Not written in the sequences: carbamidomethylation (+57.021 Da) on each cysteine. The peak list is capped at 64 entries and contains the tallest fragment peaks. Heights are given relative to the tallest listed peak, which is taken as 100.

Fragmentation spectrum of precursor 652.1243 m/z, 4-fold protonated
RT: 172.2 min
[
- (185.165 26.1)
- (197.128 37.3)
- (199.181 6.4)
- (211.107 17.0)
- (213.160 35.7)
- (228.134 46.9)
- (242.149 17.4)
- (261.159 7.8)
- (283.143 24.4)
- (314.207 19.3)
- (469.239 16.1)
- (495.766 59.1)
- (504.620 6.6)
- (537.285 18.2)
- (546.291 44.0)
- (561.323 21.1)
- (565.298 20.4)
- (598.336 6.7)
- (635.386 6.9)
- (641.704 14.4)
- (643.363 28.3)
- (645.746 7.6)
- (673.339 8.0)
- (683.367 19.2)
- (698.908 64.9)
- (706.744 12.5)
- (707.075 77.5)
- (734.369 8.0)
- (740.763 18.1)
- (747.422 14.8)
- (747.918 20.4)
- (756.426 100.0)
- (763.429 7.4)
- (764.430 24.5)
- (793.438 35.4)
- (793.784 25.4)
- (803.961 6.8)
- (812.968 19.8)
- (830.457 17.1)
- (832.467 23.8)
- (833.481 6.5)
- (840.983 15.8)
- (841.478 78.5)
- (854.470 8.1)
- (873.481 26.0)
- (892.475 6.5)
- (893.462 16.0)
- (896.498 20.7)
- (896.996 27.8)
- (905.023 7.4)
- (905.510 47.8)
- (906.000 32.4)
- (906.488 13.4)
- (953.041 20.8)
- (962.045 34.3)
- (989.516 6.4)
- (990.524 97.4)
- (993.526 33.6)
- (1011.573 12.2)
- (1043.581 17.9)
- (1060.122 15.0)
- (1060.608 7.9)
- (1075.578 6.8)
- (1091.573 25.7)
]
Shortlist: {"VQGTTPVLQGLN[Deamidated]GAVFRPEVPLRR": "high"}
Elemental formula: C116H193N35O33 | Error: +6.9 ppm | Cleavages seen: 10 of 23 | Source protein: D-3-phosphoglycerate dehydrogenase (PHGDH, O43175) | Protein positions: 438-461 | Species: Homo sapiens | Order taken from the database: V1-Q2, G3-T4, G13-R24
Assigned peaks: 185.165 is int. VL-CO; 197.128 is int. PV; 211.107 is b_2-NH3; 213.160 is int. VL; 228.134 is b_2; 242.149 is int. LQ; 469.239 is b_5-H2O; 504.620 is y_13³⁺; 561.323 is y_15³⁺; 641.704 is y_17³⁺; 683.367 is b_7; 698.908 is y_12²⁺; 707.075 is y_19³⁺; 740.763 is y_20³⁺; 747.422 is y_13-H2O²⁺; 747.918 is y_13-NH3²⁺; 756.426 is y_13²⁺; 793.438 is y_22³⁺; 803.961 is y_14-H2O²⁺; 812.968 is y_14²⁺; 832.467 is y_15-H2O²⁺; 841.478 is y_15²⁺; 896.498 is y_16-H2O²⁺; 896.996 is y_16-NH3²⁺; 905.510 is y_16²⁺; 906.488 is b_9-H2O; 953.041 is y_17-H2O²⁺; 962.045 is y_17²⁺; 1011.573 is y_18²⁺; 1060.122 is y_19²⁺

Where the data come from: The analysed material came from Homo sapiens. Experimental condition: material: cell lysate tryptic digest; method: 1D RP UHPLC-MS/MS, 360 min gradient. The spectra were recorded with HCD fragmentation.